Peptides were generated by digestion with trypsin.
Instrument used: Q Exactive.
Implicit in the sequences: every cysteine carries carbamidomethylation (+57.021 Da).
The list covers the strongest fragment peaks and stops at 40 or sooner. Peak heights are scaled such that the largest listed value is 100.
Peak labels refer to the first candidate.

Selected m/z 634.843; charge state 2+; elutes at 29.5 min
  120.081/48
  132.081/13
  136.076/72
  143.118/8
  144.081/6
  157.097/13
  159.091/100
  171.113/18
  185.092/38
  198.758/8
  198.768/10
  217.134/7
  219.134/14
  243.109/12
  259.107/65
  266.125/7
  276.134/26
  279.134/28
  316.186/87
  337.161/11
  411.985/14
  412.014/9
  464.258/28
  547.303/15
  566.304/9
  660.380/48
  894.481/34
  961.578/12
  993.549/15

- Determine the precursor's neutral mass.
  1267.671 Da, i.e. (m/z − 1.00728) × 2.

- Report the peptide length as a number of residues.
  It contains 12 residues.

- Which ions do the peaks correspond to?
  y2	276.134
b3	266.125
b4	337.161
b6	547.303
b7	660.380
b9	894.481
b10	993.549
AV-CO internal	143.118
AV internal	171.113
imm. Y	136.076
imm. W	159.091

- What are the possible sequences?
  * GHAAPILYAVWA [99%]

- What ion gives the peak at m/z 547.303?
  The signal at m/z 547.303 is annotated b6: the first 6 residues (GHAAPI), charge 1+.

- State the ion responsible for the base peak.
  m/z 159.091 is identified as imm. W, representing the immonium ion of tryptophan.

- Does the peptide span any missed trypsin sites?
  Count: 0.